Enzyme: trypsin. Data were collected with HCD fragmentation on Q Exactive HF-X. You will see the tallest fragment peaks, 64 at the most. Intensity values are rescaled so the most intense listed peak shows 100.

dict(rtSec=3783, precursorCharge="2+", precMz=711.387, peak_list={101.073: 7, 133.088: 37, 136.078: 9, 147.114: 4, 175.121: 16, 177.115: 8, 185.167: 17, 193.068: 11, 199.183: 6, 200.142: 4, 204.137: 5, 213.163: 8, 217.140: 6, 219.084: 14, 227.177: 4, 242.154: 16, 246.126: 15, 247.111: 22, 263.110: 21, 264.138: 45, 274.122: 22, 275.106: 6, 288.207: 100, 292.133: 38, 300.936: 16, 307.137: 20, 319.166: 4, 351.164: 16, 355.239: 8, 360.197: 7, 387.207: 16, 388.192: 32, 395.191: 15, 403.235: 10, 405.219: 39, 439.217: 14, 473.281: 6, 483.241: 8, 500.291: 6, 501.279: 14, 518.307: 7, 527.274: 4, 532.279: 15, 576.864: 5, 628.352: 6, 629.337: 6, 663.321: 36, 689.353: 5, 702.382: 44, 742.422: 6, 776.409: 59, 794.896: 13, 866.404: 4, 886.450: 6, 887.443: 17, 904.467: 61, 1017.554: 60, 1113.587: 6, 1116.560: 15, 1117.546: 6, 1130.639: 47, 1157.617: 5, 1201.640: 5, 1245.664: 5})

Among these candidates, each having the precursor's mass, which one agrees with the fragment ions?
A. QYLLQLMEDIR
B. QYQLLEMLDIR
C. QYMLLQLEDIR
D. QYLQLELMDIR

Pick A, QYLLQLMEDIR. Looking at matched b and y ions, we get 12 for A, 6 for B, 8 for C and 8 for D.

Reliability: high, 99%
Peak labels: 288.207 = y2, 904.467 = y7, 1017.554 = y8, 776.409 = y6, 1130.639 = y9, 264.138 = a2, 702.382 = prec-H2O 2+, 405.219 = b3, 292.133 = b2, 663.321 = y5, 388.192 = b3-NH3, 274.122 = b2-H2O, 887.443 = y7-NH3, 175.121 = y1, 242.154 = int LQ, 387.207 = b3-H2O, 532.279 = y4, 1116.560 = b9-H2O, 501.279 = b4-NH3, 403.235 = y3, 136.078 = Imm-Y, 355.239 = int LLQ, 518.307 = b4, 101.073 = a1, 500.291 = b4-H2O, 1117.546 = b9-NH3, 629.337 = b5-NH3, 886.450 = y7-H2O, 199.183 = int LL-CO, 742.422 = b6-NH3, 275.106 = b2-NH3, 628.352 = b5-H2O, 227.177 = int LL